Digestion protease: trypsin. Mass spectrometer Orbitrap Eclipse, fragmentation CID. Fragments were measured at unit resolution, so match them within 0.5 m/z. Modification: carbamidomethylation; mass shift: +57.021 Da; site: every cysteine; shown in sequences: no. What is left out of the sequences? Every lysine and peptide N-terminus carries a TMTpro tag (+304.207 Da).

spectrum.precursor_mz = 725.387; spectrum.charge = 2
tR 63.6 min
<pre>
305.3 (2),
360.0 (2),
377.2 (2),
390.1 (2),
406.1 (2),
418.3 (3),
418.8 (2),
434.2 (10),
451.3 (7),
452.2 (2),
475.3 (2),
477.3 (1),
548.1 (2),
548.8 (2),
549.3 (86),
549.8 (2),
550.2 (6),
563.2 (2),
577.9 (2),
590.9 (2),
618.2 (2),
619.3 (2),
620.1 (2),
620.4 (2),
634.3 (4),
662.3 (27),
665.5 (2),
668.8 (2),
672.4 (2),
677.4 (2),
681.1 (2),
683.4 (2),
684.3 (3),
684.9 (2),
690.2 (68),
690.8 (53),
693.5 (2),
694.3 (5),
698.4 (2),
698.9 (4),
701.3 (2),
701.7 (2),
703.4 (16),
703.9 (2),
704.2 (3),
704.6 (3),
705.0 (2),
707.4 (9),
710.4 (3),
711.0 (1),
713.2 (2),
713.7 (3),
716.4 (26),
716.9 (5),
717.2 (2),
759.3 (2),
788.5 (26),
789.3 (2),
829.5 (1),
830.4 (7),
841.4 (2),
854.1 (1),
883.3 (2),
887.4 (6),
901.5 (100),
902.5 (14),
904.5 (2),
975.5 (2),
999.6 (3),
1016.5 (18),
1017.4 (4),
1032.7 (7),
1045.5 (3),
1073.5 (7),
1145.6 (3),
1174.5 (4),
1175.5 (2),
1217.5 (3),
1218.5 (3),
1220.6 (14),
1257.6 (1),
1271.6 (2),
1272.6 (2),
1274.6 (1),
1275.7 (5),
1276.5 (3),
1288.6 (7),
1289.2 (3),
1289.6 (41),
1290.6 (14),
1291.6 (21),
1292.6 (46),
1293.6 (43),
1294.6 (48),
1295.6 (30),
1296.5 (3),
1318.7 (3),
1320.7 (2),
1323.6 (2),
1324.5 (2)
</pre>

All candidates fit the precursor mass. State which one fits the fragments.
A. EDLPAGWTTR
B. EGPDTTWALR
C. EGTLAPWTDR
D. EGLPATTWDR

Candidate A. The b and y ions that match come to 16 for A, 4 for B, 4 for C and 4 for D.

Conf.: very high, 99%
Identified fragments: 434.2: b_1 | 451.3: y_8++ | 549.3: b_2 | 634.3: a_3 | 662.3: b_3 | 716.4: prec-H2O++ | 788.5: y_7 | 789.3: y_7 M+1 | 830.4: b_5 | 887.4: b_6 | 901.5: y_8 | 902.5: y_8 M+1 | 1016.5: y_9 | 1017.4: y_9 M+1 | 1073.5: b_7 | 1174.5: b_8 | 1175.5: b_8 M+1 | 1275.7: b_9 | 1276.5: b_9 M+1